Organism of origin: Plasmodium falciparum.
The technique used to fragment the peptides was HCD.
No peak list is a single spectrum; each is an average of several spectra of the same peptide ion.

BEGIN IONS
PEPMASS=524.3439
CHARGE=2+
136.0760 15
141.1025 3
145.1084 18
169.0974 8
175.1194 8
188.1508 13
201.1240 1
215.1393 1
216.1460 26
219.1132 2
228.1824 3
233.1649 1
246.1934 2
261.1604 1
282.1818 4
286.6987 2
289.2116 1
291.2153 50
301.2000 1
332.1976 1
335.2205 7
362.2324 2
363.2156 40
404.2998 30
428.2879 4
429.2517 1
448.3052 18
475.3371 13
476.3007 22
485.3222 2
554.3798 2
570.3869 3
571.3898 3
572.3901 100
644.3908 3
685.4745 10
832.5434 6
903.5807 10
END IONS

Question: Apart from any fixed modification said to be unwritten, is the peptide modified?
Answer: Yes, report an iTRAQ 4-plex tag on the N-terminus and an iTRAQ 4-plex tag on K7.

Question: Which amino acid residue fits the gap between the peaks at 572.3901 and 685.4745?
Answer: The difference is 113.0844, which corresponds to leucine or isoleucine (L/I), residue mass 113.0841.

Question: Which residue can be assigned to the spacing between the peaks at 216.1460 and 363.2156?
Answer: Spacing 147.0696 -> phenylalanine (F), residue mass 147.0684.

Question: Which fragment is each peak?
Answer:
m/z 291.2153: y(1) +K(itraq4)
m/z 404.2998: y(2) +L
m/z 475.3371: y(3) +A
m/z 572.3901: y(4) +P
m/z 286.6987: y(4)^2
m/z 685.4745: y(5) +L
m/z 832.5434: y(6) +F
m/z 216.1460: b(1) +(itraq4)-A
m/z 363.2156: b(2) +F
m/z 476.3007: b(3) +L
m/z 644.3908: b(5) +PA
m/z 554.3798: y(4)-H2O
m/z 188.1508: a(1)
m/z 335.2205: a(2)
m/z 448.3052: a(3)
m/z 141.1025: int PA-CO
m/z 169.0974: int PA
m/z 233.1649: int FL-CO
m/z 261.1604: int FL
m/z 282.1818: int LPA
m/z 429.2517: int FLPA
m/z 145.1084: cleaved tag

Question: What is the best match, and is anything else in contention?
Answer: (itraq4)-AFLPALK(itraq4) (firm, 99%)

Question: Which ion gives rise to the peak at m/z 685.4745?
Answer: The ion at m/z 685.4745 is y(5), corresponding to the last 5 residues (LPALK), charge 1+.

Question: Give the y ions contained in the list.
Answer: y1, y2, y3, y4, y5 and y6.